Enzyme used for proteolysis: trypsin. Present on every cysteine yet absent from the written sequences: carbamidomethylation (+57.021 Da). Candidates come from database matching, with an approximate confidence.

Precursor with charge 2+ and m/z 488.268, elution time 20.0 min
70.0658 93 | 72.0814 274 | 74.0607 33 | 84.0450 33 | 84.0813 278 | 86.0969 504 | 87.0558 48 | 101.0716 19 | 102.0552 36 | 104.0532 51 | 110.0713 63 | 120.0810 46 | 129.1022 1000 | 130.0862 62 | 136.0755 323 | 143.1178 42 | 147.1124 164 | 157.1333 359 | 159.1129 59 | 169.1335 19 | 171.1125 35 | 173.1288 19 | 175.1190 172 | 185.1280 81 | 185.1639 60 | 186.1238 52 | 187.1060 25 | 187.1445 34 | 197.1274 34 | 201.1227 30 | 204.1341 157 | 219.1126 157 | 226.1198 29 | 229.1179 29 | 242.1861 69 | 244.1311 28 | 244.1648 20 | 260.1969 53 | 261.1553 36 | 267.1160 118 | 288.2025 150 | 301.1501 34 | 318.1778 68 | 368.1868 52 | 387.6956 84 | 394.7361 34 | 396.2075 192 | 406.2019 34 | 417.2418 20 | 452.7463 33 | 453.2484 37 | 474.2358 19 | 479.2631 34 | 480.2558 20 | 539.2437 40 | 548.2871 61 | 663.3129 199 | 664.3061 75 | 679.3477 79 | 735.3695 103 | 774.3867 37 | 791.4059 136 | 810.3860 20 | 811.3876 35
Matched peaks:
72.0814	imm. V
84.0813	imm. K-NH3
86.0969	imm. L/I
87.0558	imm. N
104.0532	imm. M
129.1022	y1-H2O
130.0862	y1-NH3
147.1124	y1
157.1333	a2
185.1280	b2
186.1238	y2-H2O
187.1060	y2-NH3
204.1341	y2
242.1861	internal LK
244.1311	internal KD
301.1501	y3-NH3
318.1778	y3
387.6956	y7-NH3^2
396.2075	y7^2
417.2418	y4
452.7463	y8^2
453.2484	y8^2 13C
474.2358	internal KDMV
479.2631	prec-H2O^2
548.2871	y5
663.3129	y6
774.3867	y7-NH3
791.4059	y7
Best hit: ALKDMVNGK
Probability: 0.99
Other contenders: n/a
Modifications: none; Bonds covered: 8 of 8; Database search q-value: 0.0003; Order taken from the database: none